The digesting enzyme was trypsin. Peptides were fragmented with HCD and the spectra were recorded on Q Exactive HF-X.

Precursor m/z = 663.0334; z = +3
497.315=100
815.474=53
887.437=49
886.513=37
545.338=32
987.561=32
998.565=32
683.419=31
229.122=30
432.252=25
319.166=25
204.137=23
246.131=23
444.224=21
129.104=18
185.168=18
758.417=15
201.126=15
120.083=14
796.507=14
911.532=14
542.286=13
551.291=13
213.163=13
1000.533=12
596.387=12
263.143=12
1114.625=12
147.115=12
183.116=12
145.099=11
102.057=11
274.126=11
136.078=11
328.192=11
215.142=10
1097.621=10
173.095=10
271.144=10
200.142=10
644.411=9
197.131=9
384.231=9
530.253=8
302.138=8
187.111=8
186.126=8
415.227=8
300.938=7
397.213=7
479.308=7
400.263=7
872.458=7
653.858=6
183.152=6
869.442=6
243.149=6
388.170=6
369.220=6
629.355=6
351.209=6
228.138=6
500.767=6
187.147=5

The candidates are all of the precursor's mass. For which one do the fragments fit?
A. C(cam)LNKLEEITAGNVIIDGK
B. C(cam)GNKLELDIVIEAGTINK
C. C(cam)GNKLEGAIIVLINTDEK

Option A. Matches (b and y ions) = 15 for A, 1 for B and 1 for C.

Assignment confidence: confident, 99%
Annotated peaks: imm. E = 102.057 | y1-H2O = 129.104 | int TA-CO = 145.099 | y1 = 147.115 | int TA = 173.095 | int VI-CO = 185.168 | y2-H2O = 186.126 | y2-NH3 = 187.111 | int IT-CO = 187.147 | int IT-H2O = 197.131 | int LN-CO = 200.142 | y2 = 204.137 | int VI = 213.163 | int IT = 215.142 | int LN = 228.138 | int NK = 243.149 | a2 = 246.131 | int GNV = 271.144 | b2 = 274.126 | y3-NH3 = 302.138 | y3 = 319.166 | int GNVI = 384.231 | b3 = 388.170 | y4-NH3 = 415.227 | y4 = 432.252 | b7++ = 444.224 | b8++ = 500.767 | b9-H2O++ = 542.286 | y5 = 545.338 | b9++ = 551.291 | b5 = 629.355 | y6 = 644.411 | y8 = 815.474 | y9 = 886.513 | b7 = 887.437 | y10 = 987.561 | b8 = 1000.533
Likely interfering peptide: LDVSDLSVPPGVK/2 at m/z 663.38, with b2 = 229.122 | b3 = 328.192 | y4 = 400.263 | y5 = 497.315 | b5 = 530.253 | y6 = 596.387 | y7 = 683.419 | y8 = 796.507 | y9 = 911.532 | y10 = 998.565